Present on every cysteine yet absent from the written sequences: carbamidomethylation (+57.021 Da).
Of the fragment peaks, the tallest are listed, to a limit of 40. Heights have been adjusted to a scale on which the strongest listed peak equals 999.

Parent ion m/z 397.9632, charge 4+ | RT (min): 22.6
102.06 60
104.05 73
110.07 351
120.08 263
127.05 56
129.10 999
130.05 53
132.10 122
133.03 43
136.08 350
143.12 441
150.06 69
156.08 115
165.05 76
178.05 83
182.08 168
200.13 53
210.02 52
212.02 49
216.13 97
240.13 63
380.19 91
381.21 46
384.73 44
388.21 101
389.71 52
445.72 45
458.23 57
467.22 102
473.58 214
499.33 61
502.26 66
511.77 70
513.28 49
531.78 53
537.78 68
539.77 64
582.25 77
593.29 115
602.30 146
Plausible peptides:
#1 GLSKEAIDHEKKAY - confident, 99%
Mods: none
Chemical formula: C70H113N19O23
Calculated monoisotopic mass: 1587.8257 Da
Matched intensity: 45%
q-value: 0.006
Source protein: Ribosomal protein S6 kinase alpha-1 (RPS6KA1, Q15418)
Annotated peaks:
182.08,y1
381.21,y3
388.21,y6^2
445.72,y7^2
502.26,y8^2
537.78,y9^2
602.30,y10^2
473.58,y12^3
593.29,y10-18^2
240.13,b3-18
143.12,a2
216.13,internal SK
102.06,immonium E
110.07,immonium H
136.08,immonium Y

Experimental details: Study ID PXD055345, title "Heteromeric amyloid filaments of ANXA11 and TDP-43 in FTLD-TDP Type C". Source organism: Homo sapiens. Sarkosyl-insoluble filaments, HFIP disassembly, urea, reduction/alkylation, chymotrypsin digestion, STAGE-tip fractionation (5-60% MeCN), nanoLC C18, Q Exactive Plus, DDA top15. Conditions of this sample: material: prefrontal cortex, sarkosyl-insoluble filament extract; clinical group: FTLD-TDP type C; extract: sarkosyl-insoluble, chymotrypsin digest; fraction: 1. Digested with chymotrypsin. Instrument = Q Exactive Plus; fragmentation = HCD.